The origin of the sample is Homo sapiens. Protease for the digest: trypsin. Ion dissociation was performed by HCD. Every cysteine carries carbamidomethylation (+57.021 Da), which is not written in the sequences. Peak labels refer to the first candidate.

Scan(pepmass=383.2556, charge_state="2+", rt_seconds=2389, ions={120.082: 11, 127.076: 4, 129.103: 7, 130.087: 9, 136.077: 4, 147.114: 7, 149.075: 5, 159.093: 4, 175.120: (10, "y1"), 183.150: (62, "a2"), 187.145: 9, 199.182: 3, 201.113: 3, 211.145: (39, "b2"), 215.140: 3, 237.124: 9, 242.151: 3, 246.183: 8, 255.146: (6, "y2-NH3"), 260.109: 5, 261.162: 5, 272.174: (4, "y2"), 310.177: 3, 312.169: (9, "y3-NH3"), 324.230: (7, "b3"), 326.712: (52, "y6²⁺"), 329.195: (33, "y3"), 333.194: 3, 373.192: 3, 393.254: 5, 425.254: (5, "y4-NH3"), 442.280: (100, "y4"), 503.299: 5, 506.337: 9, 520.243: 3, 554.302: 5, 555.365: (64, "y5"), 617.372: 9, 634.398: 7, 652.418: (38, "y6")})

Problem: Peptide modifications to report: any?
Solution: None to report.

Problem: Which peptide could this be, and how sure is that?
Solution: LPILGPR (very high)

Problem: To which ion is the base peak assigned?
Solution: At m/z 442.280: y4, corresponding to the last 4 residues (LGPR), charge 1+.

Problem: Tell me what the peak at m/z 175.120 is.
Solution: Ion y1 is the peak at m/z 175.120: the last residue (R), charge 1+.